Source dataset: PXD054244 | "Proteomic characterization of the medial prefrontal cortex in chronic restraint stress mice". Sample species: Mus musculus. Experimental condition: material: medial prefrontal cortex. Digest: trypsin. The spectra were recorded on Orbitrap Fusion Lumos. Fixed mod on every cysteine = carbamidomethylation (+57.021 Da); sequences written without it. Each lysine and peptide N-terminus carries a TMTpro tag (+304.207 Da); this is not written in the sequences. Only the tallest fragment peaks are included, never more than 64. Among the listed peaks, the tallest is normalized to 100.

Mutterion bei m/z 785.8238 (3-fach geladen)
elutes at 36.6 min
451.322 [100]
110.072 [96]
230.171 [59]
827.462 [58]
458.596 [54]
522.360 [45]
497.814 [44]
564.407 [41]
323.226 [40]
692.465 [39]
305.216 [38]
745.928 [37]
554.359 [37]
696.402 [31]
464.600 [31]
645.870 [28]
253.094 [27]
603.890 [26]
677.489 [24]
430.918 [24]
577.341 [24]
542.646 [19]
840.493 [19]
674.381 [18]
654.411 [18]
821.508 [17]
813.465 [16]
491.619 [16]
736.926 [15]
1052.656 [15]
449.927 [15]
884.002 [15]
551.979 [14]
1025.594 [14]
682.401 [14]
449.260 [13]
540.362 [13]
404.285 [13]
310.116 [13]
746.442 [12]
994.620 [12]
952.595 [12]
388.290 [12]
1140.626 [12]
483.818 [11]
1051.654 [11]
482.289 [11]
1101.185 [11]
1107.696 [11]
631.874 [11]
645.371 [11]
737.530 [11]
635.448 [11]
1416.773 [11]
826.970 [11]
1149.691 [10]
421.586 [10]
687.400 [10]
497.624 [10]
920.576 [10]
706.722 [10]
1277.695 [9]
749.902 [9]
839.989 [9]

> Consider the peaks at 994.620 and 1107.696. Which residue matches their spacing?
gap=113.076; residue=leucine or isoleucine (L/I); residue mass=113.084

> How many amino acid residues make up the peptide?
12 amino acid residues.

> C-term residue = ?
K (lysine).

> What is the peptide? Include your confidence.
KQELVTQNELLK (0.99)

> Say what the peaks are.
451.322 y1; 497.814 b3++; 564.407 y2; 305.216 tag ion; 554.359 b4++; 603.890 b5++; 677.489 y3; 840.493 b9++ M+1; 654.411 b6++; 994.620 b3; 1107.696 b4; 1149.691 y7; 920.576 y5; 839.989 b9++

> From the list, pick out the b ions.
b3, b4, b5, b6 and b9.

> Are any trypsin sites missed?
The missed-cleavage count is 1, with no cut after K1.